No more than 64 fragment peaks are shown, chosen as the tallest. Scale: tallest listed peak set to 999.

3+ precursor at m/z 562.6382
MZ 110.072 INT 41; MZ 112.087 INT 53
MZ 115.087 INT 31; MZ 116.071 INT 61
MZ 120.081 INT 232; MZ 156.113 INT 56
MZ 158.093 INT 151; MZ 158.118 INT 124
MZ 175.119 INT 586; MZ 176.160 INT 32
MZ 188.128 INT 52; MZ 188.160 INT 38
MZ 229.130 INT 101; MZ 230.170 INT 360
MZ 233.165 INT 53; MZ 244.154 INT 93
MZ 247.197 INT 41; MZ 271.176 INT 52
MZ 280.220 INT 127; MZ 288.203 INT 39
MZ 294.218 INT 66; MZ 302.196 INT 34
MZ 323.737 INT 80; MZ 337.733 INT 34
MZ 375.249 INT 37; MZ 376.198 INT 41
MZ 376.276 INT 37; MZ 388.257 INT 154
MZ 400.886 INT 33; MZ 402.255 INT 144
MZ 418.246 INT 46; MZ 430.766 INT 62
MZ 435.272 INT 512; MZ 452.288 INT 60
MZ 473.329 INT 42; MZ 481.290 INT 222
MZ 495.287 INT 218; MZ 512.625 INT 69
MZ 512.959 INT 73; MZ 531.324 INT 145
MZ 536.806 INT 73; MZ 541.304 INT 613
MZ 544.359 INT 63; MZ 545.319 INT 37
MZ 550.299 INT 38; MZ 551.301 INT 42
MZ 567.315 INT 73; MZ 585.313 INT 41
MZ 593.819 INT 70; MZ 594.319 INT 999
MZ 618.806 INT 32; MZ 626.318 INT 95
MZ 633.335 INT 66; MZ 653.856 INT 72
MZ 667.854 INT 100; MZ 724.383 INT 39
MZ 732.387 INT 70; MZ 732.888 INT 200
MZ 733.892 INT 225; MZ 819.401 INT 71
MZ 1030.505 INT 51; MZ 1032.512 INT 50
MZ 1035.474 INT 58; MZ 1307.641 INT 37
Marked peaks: 175.119 [y1 +R]; 288.203 [y2 +L]; 435.272 [y3 +F]; 550.299 [y4 +D]; 294.218 [b1++ +[TMT6plex]-K[TMT6plex]]; 337.733 [b2++ +S]; 402.255 [b3++ +E]; 430.766 [b4++ +G]; 495.287 [b5++ +E]; 626.318 [b7++ +M[Oxidation]D]; 158.093 [y1-NH3]; 271.176 [y2-NH3]; 418.246 [y3-NH3]; 633.335 [y5-CH4SO]; 819.401 [y7-CH4SO]; 1035.474 [y9-CH4SO]; 541.304 [parent-CH4SO+++]; 112.087 [immonium R-NH3]; 120.081 [immonium F]; 230.170 [intact tag]
Peptide: [TMT6plex]-K[TMT6plex]SEGEM[Oxidation]DFLR, 0.99
Mods: a TMT 6/10/11-plex tag on the N-terminus, a TMT 6/10/11-plex tag on K1 and oxidation on M6
Error: +4.0 ppm
From protein: Eukaryotic translation initiation factor 3 subunit L (Eif3l, Q8QZY1)
Residues whose order the peaks leave open: none

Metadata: Taxon: Mus musculus. Sample details: strain: C57BL/6 background; material: tibialis anterior muscle; health: mixed: healthy and Duchenne muscular dystrophy models; time: 16 weeks of age; multiplexed genotypes: wild type, mdx, mdx52 (3 mice each); fraction: IEF fraction 62. The sample was digested using trypsin. These are HCD spectra acquired on Q Exactive.